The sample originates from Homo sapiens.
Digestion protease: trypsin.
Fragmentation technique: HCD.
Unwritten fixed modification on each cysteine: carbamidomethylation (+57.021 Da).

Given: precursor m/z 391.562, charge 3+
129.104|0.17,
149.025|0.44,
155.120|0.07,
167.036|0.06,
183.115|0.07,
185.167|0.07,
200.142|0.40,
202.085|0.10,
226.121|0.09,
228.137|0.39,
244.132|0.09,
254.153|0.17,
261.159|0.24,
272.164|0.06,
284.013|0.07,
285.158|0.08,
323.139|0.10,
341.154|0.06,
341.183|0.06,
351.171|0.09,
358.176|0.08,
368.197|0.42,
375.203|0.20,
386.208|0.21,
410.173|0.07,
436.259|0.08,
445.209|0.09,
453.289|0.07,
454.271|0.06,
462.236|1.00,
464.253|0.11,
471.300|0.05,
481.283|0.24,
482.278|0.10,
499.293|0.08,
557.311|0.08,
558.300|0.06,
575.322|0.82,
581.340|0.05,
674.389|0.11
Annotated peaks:
| m/z | ion |
|---|---|
| 261.16 | y2 |
| 375.20 | y3 |
| 462.24 | y4 |
| 575.32 | y5 |
| 674.39 | y6 |
| 228.14 | b2 |
| 285.16 | b3 |
| 386.21 | b4 |
| 499.29 | b5 |
| 129.10 | y1-H2O |
| 244.13 | y2-NH3 |
| 358.18 | y3-NH3 |
| 445.21 | y4-NH3 |
| 557.31 | y5-H2O |
| 558.30 | y5-NH3 |
| 368.20 | b4-H2O |
| 481.28 | b5-H2O |
| 581.34 | b6-NH3 |
| 200.14 | a2 |
| 471.30 | a5 |
| 202.09 | SN internal |
| 254.15 | LGT-H2O internal |
| 272.16 | LGT internal |
Putative peptide: NLGTLVLSNNK, near certain, 99%
Formula: C50H89N15O17
Theoretical neutral mass: 1171.6561 Da
Observed mass: 1171.664 Da
Order taken from the database: N1-L2, N10-K11